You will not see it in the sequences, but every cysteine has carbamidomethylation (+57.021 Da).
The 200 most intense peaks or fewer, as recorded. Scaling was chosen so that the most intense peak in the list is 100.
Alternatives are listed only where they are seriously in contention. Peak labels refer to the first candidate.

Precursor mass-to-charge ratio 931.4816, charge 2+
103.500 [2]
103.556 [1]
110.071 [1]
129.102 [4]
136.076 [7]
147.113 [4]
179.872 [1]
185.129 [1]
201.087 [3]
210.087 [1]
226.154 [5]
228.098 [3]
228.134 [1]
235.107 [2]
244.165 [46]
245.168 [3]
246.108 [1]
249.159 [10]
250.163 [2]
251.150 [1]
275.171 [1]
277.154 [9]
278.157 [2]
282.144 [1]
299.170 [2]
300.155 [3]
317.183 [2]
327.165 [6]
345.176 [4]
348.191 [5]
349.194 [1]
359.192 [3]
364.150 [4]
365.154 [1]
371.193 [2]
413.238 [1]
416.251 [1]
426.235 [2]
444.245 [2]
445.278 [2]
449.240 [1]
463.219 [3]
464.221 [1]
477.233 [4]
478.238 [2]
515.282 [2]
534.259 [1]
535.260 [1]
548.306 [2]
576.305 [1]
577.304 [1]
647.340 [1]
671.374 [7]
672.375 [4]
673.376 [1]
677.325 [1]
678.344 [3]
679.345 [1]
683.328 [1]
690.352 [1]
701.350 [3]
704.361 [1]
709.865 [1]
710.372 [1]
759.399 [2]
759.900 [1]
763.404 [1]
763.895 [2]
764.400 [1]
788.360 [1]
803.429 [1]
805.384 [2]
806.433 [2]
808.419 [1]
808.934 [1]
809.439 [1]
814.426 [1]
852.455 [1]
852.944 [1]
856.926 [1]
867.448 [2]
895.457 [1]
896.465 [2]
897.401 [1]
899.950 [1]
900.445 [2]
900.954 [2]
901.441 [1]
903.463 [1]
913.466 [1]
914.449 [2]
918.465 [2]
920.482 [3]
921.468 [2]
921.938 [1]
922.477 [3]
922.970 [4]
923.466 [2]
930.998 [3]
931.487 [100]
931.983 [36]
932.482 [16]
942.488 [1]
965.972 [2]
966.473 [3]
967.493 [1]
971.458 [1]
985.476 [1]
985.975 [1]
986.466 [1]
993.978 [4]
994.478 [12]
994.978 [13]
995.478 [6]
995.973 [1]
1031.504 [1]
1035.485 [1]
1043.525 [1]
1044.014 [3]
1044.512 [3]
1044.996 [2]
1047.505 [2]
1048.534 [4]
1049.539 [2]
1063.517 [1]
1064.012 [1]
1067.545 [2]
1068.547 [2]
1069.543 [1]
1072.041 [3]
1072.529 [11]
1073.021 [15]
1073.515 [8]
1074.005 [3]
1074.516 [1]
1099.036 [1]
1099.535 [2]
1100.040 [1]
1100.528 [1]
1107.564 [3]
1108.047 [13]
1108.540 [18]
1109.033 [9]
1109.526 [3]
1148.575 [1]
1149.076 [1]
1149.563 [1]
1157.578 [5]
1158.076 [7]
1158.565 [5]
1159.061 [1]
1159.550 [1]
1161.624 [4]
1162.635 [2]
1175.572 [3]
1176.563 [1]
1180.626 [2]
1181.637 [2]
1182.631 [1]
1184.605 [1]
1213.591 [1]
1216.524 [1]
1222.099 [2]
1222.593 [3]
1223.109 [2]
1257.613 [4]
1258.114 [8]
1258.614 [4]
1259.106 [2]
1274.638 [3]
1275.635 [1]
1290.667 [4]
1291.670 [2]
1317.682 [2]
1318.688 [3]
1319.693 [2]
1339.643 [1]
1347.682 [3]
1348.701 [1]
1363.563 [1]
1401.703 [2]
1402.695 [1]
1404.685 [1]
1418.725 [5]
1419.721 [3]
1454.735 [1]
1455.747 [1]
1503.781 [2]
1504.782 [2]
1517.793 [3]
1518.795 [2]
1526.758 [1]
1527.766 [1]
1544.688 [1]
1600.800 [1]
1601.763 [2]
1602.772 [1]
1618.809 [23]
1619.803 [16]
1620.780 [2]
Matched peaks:
147.113  y1 +K
244.165  y2 +P
359.192  y3 +D
515.282  y5 +GV
678.344  y6 +Y
806.433  y7 +K
920.482  y8 +N
1048.534  y9 +Q
1161.624  y10 +L
1290.667  y11 +E
1418.725  y12 +Q
709.865  y12++
1517.793  y13 +V
759.399  y13++
808.934  y14++ +V
852.455  y15++ +S
246.108  b3 +ASS
345.176  b4 +V
444.245  b5 +V
701.350  b7 +QE
814.426  b8 +L
942.488  b9 +Q
1347.682  b12 +NKY
1503.781  b14 +GV
1618.809  b15 +D
129.102  y1-H2O
226.154  y2-H2O
903.463  y8-NH3
1031.504  y9-NH3
1401.703  y12-NH3
228.098  b3-H2O
327.165  b4-H2O
426.235  b5-H2O
683.328  b7-H2O
1600.800  b15-H2O
1601.763  b15-NH3
317.183  a4
416.251  a5
1319.693  a12
922.477  precursor-H2O++
922.970  precursor-NH3++
931.487  precursor++
228.134  internal VQ
371.193  internal QEL
136.076  imm(Y)
245.168  y2 M+1
679.345  y6 M+1
710.372  y12++ M+1
759.900  y13++ M+1
809.439  y14++ M+1
923.466  precursor-NH3++ M+1
931.983  precursor++ M+1
932.482  precursor++ M+2
1049.539  y9 M+1
1162.635  y10 M+1
1291.670  y11 M+1
1402.695  y12-NH3 M+1
1419.721  y12 M+1
1504.782  b14 M+1
1518.795  y13 M+1
1602.772  b15-NH3 M+1
1619.803  b15 M+1
Candidates:
  ASSVVQELQNKYGVDPK, 90%
Modifications: none
Calculated mass: 1860.9581 Da
Backbone bonds with an ion: 14 of 16
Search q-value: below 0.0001
Probable co-eluting peptide: IYAEVAGVGMSADAHHLTASHPEGLGAK/3 at m/z 930.46, with y3 275.171, b2 277.154, b3 348.191, y5 445.278, b4 477.233, b5 576.305, b6 647.340, y7 671.374, b7 704.361, b8 803.429, y9 895.457, y11 1067.545, b12 1149.563, y12 1180.626, y13 1317.682

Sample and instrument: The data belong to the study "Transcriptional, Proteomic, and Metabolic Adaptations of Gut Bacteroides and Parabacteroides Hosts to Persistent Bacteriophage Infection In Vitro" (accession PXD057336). Proteins were cut into peptides with trypsin. Setup: Orbitrap Exploris 480, HCD.